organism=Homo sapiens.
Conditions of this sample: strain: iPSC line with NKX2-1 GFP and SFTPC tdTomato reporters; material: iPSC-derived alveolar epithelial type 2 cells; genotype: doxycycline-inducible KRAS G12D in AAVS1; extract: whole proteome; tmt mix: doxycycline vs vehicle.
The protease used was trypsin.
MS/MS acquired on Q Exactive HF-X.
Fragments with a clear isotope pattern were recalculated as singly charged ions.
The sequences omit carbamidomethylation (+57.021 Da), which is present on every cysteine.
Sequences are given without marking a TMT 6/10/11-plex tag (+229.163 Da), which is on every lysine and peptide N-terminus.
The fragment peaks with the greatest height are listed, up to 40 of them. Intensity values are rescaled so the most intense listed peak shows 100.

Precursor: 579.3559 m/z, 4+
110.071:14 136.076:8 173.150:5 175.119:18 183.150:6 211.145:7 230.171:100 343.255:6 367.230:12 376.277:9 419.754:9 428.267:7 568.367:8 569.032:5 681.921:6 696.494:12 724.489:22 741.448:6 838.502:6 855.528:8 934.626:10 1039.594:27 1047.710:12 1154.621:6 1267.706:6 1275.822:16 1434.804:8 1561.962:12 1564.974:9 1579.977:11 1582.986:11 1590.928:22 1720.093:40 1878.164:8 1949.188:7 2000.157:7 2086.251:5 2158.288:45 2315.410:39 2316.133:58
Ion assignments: 175.119: y1, 1039.594: y6, 1154.621: y7, 1267.706: y8, 1590.928: y11, 367.230: b1, 724.489: b2, 934.626: b4, 1047.710: b5, 1275.822: b7, 1878.164: b10, 696.494: a2, 110.071: immonium H, 136.076: immonium Y, 230.171: whole tag
Sequence: HKPLLIDMNKVYR (confidence 0.99)
Mods: only the fixed ones | Molecular formula: C98[13C]12H183N24[15N]3O24S | Precursor error: -0.8 ppm | Bonds covered: 8 of 12 | From protein: Plectin (PLEC, Q15149) | Protein positions: 337-349 | Neutral mass: 2313.394 Da | Stretches of unproven order: P3-L4, M8-K10, V11-Y12